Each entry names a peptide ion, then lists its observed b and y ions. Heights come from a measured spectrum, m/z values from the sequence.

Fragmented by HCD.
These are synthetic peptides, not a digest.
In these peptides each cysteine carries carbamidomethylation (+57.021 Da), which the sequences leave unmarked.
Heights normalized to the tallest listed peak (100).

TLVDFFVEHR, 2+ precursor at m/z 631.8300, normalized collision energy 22
175.119	9 [y1]
215.139	90 [b2]
312.178	16 [y2]
314.207	20 [b3]
344.182	1 [y5^2+]
417.716	6 [y6^2+]
429.234	20 [b4]
441.220	20 [y3]
475.230	13 [y7^2+]
524.764	100 [y8^2+]
540.289	23 [y4]
576.303	11 [b5]
581.306	11 [y9^2+]
687.357	32 [y5]
723.371	6 [b6]
822.440	3 [b7]
834.426	23 [y6]
949.453	47 [y7]
951.482	2 [b8]
1048.521	42 [y8]
1088.541	3 [b9]

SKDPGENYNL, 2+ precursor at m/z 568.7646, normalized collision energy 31
132.102	50 [y1]
216.134	68 [b2]
246.145	46 [y2]
331.161	84 [b3]
364.664	19 [b7^2+]
409.208	6 [y3]
428.214	6 [b4]
446.196	22 [b8^2+]
485.235	16 [b5]
503.217	8 [b9^2+]
614.278	54 [b6]
728.321	100 [b7]
806.368	28 [y7]
891.384	72 [b8]
921.395	5 [y8]
1005.427	37 [b9]

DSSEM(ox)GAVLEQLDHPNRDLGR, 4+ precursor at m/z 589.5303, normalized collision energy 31
175.119	8 [y1]
203.066	20 [b2]
290.098	1 [b3]
322.174	7 [y8^3+]
345.224	24 [y3]
414.228	21 [y7^2+]
419.141	7 [b4]
440.897	3 [y11^3+]
460.251	2 [y4]
482.757	96 [y8^2+]
483.911	7 [y12^3+]
521.606	22 [y13^3+]
540.271	28 [y9^2+]
554.629	22 [y14^3+]
578.308	9 [y15^3+]
596.813	33 [y10^2+]
597.315	48 [y16^3+]
646.327	27 [y17^3+]
660.842	52 [y11^2+]
694.235	6 [b7]
718.352	3 [y19^3+]
725.363	100 [y12^2+]
781.905	90 [y13^2+]
793.303	5 [b8]
827.448	8 [y7]
831.440	54 [y14^2+]
866.958	11 [y15^2+]
895.469	32 [y16^2+]
964.507	9 [y8]

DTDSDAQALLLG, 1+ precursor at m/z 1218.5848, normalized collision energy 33
217.082	14 [b2]
332.109	10 [b3]
419.141	18 [b4]
534.168	24 [b5]
605.205	43 [b6]
733.263	27 [b7]
804.301	100 [b8]
917.385	46 [b9]
1030.469	11 [b10]

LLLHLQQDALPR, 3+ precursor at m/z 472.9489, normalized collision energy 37
175.119	35 [y1]
227.175	17 [b2]
272.172	56 [y2]
385.256	23 [y3]
456.293	100 [y4]
477.318	19 [b4]
539.294	24 [y9^2+]
571.320	48 [y5]
590.402	9 [b5]
595.836	5 [y10^2+]
699.378	24 [y6]
718.461	3 [b6]
827.437	43 [y7]
940.521	59 [y8]
1077.580	6 [y9]

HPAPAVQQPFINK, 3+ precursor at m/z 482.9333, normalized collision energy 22
147.113	3 [y1]
202.108	2 [b4^2+]
235.119	4 [b2]
237.627	1 [b5^2+]
261.156	9 [y2]
261.158	9 [y4^2+]
287.161	25 [b6^2+]
306.156	3 [b3]
309.684	28 [y5^2+]
351.190	29 [b7^2+]
373.713	1 [y6^2+]
374.240	4 [y3]
415.219	10 [b8^2+]
437.743	7 [y7^2+]
474.246	67 [b5]
521.308	3 [y4]
571.322	1 [y10^2+]
573.314	53 [b6]
618.361	100 [y5]
701.373	20 [b7]
746.420	17 [y6]
829.432	12 [b8]
874.478	9 [y7]

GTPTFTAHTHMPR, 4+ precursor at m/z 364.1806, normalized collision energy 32
159.076	43 [b2]
175.119	50 [y1]
270.639	13 [y4^2+]
272.172	100 [y2]
321.163	13 [y5^2+]
389.693	41 [y6^2+]
403.212	51 [y3]
425.211	17 [y7^2+]
475.735	20 [y8^2+]
540.271	82 [y4]
549.269	9 [y9^2+]
599.793	12 [y10^2+]
641.319	99 [y5]
778.378	30 [y6]
849.415	28 [y7]
950.463	23 [y8]

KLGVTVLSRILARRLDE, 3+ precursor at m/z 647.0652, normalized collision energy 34
148.060	39 [y1]
242.186	16 [b2]
299.208	4 [b3]
380.209	2 [y6^2+]
398.276	4 [b4]
477.808	3 [b9^2+]
532.273	6 [y4]
598.392	68 [b6]
671.402	6 [y11^2+]
720.936	7 [y12^2+]
771.460	32 [y13^2+]
820.994	8 [y14^2+]
849.505	100 [y15^2+]
906.047	52 [y16^2+]

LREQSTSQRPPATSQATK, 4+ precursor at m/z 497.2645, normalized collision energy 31
147.113	7 [y1]
248.160	8 [y2]
264.150	5 [b4^2+]
267.648	3 [y5^2+]
270.192	3 [b2]
307.666	5 [b5^2+]
318.172	3 [y6^2+]
319.198	7 [y3]
358.190	2 [b6^2+]
362.860	3 [b9^3+]
395.211	2 [b10^3+]
399.235	4 [b3]
424.562	2 [y12^3+]
447.256	5 [y4]
450.743	2 [y9^2+]
458.244	2 [y13^3+]
527.294	21 [b4]
528.793	8 [y10^2+]
534.288	13 [y5]
543.786	6 [b9^2+]
592.823	27 [y11^2+]
614.326	17 [b5]
635.336	13 [y6]
636.339	100 [y12^2+]
676.357	11 [b12^2+]
686.863	31 [y13^2+]
706.373	3 [y7]
715.373	5 [b6]
726.881	4 [b13^2+]
730.379	12 [y14^2+]
900.479	4 [y9]

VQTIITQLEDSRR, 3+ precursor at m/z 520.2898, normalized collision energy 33
175.119	6 [y1]
209.630	2 [y3^2+]
228.134	19 [b2]
267.143	1 [y4^2+]
329.182	4 [b3]
331.220	1 [y2]
331.664	1 [y5^2+]
388.206	1 [y6^2+]
418.252	6 [y3]
442.266	1 [b4]
452.236	2 [y7^2+]
502.760	16 [y8^2+]
533.279	2 [y4]
559.302	26 [y9^2+]
615.844	20 [y10^2+]
662.322	1 [y5]
666.367	100 [y11^2+]
730.397	13 [y12^2+]
775.406	1 [y6]
903.464	1 [y7]
1004.512	1 [y8]
1117.596	1 [y9]

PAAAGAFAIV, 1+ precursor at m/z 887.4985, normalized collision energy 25
169.097	2 [b2]
231.170	1 [y2]
240.134	9 [b3]
302.207	1 [y3]
311.171	15 [b4]
368.193	13 [b5]
439.230	45 [b6]
449.276	1 [y4]
520.313	1 [y5]
577.334	1 [y6]
586.298	50 [b7]
648.372	3 [y7]
657.336	100 [b8]
719.409	2 [y8]
770.420	71 [b9]
790.446	1 [y9]